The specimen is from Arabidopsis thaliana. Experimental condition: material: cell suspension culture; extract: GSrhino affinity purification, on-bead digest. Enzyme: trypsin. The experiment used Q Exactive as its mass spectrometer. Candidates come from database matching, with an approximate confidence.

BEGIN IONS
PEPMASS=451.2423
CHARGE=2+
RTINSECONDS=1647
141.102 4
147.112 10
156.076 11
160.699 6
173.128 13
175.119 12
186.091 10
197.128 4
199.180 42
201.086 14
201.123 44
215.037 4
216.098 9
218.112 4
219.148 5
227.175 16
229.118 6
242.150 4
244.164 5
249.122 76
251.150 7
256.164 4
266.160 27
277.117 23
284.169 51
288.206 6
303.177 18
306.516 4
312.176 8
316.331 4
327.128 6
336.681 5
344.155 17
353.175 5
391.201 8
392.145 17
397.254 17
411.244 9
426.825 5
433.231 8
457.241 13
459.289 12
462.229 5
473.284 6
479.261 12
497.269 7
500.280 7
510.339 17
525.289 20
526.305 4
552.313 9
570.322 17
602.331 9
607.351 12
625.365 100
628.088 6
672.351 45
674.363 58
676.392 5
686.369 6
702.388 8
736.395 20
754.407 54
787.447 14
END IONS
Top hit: FEDLLHK (prob. 99%)
Modifications: none | Theoretical neutral mass: 900.4705 Da | Precursor mass error: -0.5 ppm | Intensity explained: 43% | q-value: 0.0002 | Order not shown by the fragments: none
Peak assignments:
y1: 147.112
a2: 249.122
y2-18: 266.160
b2: 277.117
y2: 284.169
b3: 392.145
y3: 397.254
internal-DLLH: 479.261
y4: 510.339
y5-18: 607.351
y5: 625.365
y6-18: 736.395
y6: 754.407